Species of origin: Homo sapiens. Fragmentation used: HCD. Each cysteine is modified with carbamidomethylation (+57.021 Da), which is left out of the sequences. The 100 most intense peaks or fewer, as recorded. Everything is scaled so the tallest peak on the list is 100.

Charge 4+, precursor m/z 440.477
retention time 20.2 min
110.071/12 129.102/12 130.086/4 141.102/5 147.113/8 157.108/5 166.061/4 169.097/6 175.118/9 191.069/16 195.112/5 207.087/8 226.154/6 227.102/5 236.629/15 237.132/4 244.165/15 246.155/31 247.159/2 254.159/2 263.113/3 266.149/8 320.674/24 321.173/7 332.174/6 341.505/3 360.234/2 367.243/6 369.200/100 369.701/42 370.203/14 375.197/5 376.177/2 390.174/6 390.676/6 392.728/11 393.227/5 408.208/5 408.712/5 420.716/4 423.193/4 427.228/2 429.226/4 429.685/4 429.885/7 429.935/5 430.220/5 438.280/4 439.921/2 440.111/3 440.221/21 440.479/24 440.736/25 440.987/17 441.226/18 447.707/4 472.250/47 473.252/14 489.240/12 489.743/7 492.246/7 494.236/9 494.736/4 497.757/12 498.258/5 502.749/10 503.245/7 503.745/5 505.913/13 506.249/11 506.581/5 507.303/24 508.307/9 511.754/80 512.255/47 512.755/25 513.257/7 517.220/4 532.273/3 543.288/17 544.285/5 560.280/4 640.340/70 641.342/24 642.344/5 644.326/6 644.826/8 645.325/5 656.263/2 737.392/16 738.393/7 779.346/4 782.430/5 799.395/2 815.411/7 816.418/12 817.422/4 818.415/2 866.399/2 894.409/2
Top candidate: [+42.0106]-ADSRPAPERPPAPEAR, likely; else [+42.0106]-ADSRPAPERPAPPEAR, long shot
Neutral mass: 1757.879 Da
Annotation (top candidate): 369.200 y7²⁺, 511.754 b9²⁺, 640.340 y6, 512.255 b9²⁺ 13C, 472.250 y4, 369.701 y7²⁺ 13C, 246.155 y2, 512.755 b9²⁺ 13C2, 641.342 y6 13C, 440.479 parent⁴⁺, 320.674 y6²⁺, 543.288 y5, 737.392 y7, 236.629 y4²⁺, 473.252 y4 13C, 370.203 y7²⁺ 13C2, 502.749 b9-H2O²⁺, 175.118 y1, 644.826 b12²⁺ 13C, 266.149 internal-PAP, 513.257 b9²⁺ 13C3, 321.173 y6²⁺ 13C, 429.885 b12³⁺, 492.246 internal-PPAPE, 738.393 y7 13C, 644.326 b12²⁺, 169.097 internal-PA, 430.220 b12³⁺ 13C, 642.344 y6 13C2, 645.325 b12²⁺ 13C2, 375.197 y3, 141.102 internal-PA-CO, 157.108 y1-H2O, 195.112 internal-PP, 227.102 internal-PE, 237.132 y4²⁺ 13C, 560.280 b10²⁺, 341.505 b9³⁺, 866.399 b8, 254.159 internal-RP, 247.159 y2 13C